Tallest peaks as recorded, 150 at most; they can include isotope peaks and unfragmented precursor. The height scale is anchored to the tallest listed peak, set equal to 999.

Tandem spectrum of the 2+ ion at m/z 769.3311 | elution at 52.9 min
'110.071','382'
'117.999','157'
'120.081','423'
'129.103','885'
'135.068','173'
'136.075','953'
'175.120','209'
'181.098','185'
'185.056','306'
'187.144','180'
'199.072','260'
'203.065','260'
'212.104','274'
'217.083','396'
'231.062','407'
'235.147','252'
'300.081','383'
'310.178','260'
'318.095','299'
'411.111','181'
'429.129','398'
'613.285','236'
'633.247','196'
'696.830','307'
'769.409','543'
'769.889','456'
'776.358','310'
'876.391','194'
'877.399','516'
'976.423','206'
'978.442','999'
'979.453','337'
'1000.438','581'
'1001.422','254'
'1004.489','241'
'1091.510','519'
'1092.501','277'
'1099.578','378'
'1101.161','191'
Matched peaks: 129.103 = y1-H2O, 136.075 = immonium Y, 199.072 = int(SE-H2O), 203.065 = a2, 217.083 = int(SE), 231.062 = b2, 300.081 = b3-H2O, 310.178 = y2, 318.095 = b3, 429.129 = b4-H2O, 613.285 = y5, 776.358 = y6, 877.399 = y7, 978.442 = y8, 979.453 = y8 isotope
Match: DDSELTTYSSEYK (firm)
Mods: none | Formula: C65H96N14O29 | Monoisotopic mass: 1536.6468 Da | Mass error: +0.6 ppm | Intensity explained: 49% | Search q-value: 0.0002 | From protein: Protein sidekick-1 (SDK1, Q7Z5N4) | Position in protein: 141-153 | Species: Homo sapiens

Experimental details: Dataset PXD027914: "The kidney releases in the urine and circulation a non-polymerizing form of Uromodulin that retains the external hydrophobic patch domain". The sample under study is from Homo sapiens. Conditions of this sample: material: urine; method: Orbitrap Exploris 480, FAIMS 3 compensation voltages, 180 min gradient. The digesting enzyme was trypsin. For these spectra the fragmentation method was HCD.